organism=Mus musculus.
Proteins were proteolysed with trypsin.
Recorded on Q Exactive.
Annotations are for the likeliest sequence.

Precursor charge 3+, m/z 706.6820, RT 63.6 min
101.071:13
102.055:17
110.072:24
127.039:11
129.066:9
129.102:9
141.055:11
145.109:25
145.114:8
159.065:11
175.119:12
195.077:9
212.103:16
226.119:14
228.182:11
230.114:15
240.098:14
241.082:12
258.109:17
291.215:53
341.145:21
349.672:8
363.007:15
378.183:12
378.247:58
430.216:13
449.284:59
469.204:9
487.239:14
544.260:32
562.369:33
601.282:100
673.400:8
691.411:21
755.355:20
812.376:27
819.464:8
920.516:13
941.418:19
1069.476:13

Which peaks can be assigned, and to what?
m/z 291.215: y_1
m/z 378.247: y_2
m/z 449.284: y_3
m/z 562.369: y_4
m/z 691.411: y_5
m/z 819.464: y_6
m/z 920.516: y_7
m/z 430.216: b_5
m/z 487.239: b_6
m/z 544.260: b_7
m/z 601.282: b_8
m/z 755.355: b_10
m/z 812.376: b_11
m/z 941.418: b_12
m/z 1069.476: b_13
m/z 673.400: y_5-H2O
m/z 212.103: int(GGP)
m/z 230.114: int(TQ)
m/z 240.098: int(EQ-H2O)
m/z 258.109: int(EQ)
m/z 341.145: int(PGGE)
m/z 469.204: int(PGGEQ)
m/z 101.071: immonium Q
m/z 102.055: immonium E
m/z 145.109: intact tag

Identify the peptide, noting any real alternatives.
[+144.1021]-GGGGGGGGPGGEQETQELASK[+144.1021]
Reliability: near certain
Other candidates: none close

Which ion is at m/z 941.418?
The peak at m/z 941.418 is the ion b_12, which here means the first 12 residues (GGGGGGGGPGGE), charge 1+.